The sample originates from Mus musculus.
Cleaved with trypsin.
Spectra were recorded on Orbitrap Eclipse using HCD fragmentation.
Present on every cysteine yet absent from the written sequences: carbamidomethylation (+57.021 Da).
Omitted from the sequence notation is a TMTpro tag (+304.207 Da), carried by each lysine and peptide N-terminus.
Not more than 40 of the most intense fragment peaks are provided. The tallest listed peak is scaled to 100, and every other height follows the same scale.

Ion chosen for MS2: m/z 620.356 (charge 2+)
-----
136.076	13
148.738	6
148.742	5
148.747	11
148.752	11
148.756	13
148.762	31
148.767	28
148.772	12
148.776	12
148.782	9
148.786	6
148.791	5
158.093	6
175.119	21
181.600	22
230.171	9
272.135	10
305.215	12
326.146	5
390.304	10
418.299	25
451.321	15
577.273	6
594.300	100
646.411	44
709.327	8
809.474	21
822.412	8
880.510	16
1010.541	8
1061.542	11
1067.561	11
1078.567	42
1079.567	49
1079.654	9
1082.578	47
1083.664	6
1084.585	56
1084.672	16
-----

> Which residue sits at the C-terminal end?
Arginine (R).

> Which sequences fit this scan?
LLDYAANR (prob. 0.99)

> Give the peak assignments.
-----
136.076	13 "Y immonium"
148.738	6 "unknown"
148.742	5 "unknown"
148.747	11 "unknown"
148.752	11 "unknown"
148.756	13 "unknown"
148.762	31 "unknown"
148.767	28 "unknown"
148.772	12 "unknown"
148.776	12 "unknown"
148.782	9 "unknown"
148.786	6 "unknown"
148.791	5 "unknown"
158.093	6 "y1-NH3"
175.119	21 "y1"
181.600	22 "unknown"
230.171	9 "unknown"
272.135	10 "y2-NH3"
305.215	12 "cleaved tag"
326.146	5 "unknown"
390.304	10 "a1"
418.299	25 "b1"
451.321	15 "unknown"
577.273	6 "y5-NH3"
594.300	100 "y5"
646.411	44 "b3"
709.327	8 "y6"
809.474	21 "b4"
822.412	8 "y7"
880.510	16 "b5"
1010.541	8 "unknown"
1061.542	11 "unknown"
1067.561	11 "unknown"
1078.567	42 "unknown"
1079.567	49 "unknown"
1079.654	9 "unknown"
1082.578	47 "unknown"
1083.664	6 "unknown"
1084.585	56 "unknown"
1084.672	16 "unknown"
-----

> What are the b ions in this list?
b1, b3, b4 and b5.

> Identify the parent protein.
Plexin-A1 (Plxna1, P70206), residues 117 to 124.

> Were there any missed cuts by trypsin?
Count: 0.

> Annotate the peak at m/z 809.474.
Assignment for m/z 809.474: b4, i.e. the first 4 residues (LLDY), charge 1+.